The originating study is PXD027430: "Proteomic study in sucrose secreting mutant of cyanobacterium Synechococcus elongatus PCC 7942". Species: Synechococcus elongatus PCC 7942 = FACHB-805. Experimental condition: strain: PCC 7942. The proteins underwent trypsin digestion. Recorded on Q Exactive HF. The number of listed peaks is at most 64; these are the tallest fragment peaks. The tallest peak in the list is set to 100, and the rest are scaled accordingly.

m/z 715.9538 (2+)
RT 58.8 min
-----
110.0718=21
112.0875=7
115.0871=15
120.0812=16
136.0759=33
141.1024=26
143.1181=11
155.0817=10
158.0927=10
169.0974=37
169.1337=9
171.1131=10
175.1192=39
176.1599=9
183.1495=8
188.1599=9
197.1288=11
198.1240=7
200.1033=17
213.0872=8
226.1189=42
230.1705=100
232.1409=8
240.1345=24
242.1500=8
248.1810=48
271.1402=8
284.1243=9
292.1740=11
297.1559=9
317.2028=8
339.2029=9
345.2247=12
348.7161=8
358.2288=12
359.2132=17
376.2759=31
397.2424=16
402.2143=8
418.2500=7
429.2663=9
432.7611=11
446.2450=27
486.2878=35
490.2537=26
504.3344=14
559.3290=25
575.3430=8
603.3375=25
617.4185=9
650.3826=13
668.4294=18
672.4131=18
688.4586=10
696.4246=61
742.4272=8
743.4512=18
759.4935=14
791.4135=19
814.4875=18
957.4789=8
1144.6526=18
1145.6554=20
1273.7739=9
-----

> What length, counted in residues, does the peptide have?
9 residues in total.

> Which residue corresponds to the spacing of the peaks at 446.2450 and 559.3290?
The separation is 113.0840, consistent with leucine or isoleucine (L/I) at residue mass 113.0841.

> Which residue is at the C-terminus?
Lysine (K).

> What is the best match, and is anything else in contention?
[TMT6plex]-SELIAAIQK[TMT6plex], very strong

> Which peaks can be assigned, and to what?
cleaved tag	230.17
b1	317.20
y1	376.28
a2	418.25
b2	446.25
y2	504.33
b3	559.33
y3	617.42
b4	672.41
y4	688.46
b5	743.45
y5	759.49
b6	814.49

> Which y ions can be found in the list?
y1, y2, y3, y4 and y5.